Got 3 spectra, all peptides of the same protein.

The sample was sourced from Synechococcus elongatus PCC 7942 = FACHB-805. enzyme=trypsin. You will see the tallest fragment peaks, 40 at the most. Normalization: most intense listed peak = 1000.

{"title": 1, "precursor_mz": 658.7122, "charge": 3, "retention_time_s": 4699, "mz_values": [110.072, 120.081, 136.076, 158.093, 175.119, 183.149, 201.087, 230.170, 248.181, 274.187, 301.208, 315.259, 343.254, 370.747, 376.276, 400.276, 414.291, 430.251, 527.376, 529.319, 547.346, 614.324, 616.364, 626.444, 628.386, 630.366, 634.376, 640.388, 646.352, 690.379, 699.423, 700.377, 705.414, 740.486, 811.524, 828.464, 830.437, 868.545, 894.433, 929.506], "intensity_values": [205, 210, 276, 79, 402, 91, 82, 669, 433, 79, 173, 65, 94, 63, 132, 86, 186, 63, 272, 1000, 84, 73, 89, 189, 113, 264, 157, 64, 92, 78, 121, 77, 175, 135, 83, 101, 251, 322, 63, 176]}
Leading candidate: [TMT6plex]-IALVNAGIVGM[Oxidation]TVSEVR
Confidence: 0.99
Annotated peaks: cleaved tag (230.170) | y1 (175.119) | b7 (868.545) | b3 (527.376) | y8-CH4SO (830.437) | b4 (626.444) | b2 (414.291) | y9-CH4SO (929.506) | b5 (740.486) | b1 (343.254) | b6 (811.524) | y1-NH3 (158.093) | y2 (274.187) | y6 (690.379) | a1 (315.259) | y8 (894.433)

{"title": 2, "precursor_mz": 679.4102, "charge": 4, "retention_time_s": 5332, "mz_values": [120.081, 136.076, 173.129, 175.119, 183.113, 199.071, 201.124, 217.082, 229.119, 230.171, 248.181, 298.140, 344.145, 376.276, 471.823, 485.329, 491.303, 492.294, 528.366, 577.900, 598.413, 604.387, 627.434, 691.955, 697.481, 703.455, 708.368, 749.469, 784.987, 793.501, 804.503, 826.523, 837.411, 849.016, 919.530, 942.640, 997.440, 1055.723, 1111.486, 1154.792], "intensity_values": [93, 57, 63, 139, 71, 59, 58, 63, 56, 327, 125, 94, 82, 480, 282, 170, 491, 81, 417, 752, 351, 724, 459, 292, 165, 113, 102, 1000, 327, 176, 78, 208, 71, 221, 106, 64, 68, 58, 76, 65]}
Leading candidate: [TMT6plex]-LK[TMT6plex]LEIVVEDAQVDTVIDK[TMT6plex]
Confidence: 0.99
Annotated peaks: b9++ (749.469) | b6++ (577.900) | y3 (604.387) | y2 (491.303) | y1 (376.276) | b7++ (627.434) | b5++ (528.366) | b10++ (784.987) | cleaved tag (230.171) | b8++ (691.955) | b4++ (471.823) | b11++ (849.016) | y4 (703.455) | y6 (919.530) | int(VED) (344.145) | y5 (804.503) | int(TV-H2O) (183.113) | b6 (1154.792) | b4 (942.640) | int(DT) (217.082) | int(TV-CO) (173.129) | int(DT-H2O) (199.071) | b5 (1055.723) | int(TV) (201.124) | int(VE) (229.119)

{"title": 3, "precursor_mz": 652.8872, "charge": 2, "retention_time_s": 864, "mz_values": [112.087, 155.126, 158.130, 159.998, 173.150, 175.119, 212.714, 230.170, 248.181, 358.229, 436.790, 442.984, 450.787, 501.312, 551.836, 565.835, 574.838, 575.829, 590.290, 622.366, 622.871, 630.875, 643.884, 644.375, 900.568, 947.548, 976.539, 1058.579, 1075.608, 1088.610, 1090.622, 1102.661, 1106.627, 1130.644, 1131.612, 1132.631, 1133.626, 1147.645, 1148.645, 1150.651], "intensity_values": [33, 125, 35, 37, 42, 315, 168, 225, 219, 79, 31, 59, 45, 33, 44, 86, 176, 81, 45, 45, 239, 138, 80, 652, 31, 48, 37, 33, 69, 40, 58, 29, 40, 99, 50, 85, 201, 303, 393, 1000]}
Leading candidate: [TMT6plex]-QK[TMT6plex]GQTER
Confidence: 0.99
Annotated peaks: parent-NH3++ (644.375) | y1 (175.119) | cleaved tag (230.170) | b6++ (565.835) | parent-H2O++ (643.884) | b1 (358.229) | y6 (947.548) | y5 (590.290) | b4++ (450.787) | imm. R-NH3 (112.087) | b5++ (501.312) | b4 (900.568)

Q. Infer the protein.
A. Nitrogen regulatory protein P-II (glnB, P0A3F4).

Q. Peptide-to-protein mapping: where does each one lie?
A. IALVNAGIVGMTVSEVR (18-34), QKGQTER (39-45), LKLEIVVEDAQVDTVIDK (59-76).

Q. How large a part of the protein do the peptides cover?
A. 42 of 112 residues covered (38%).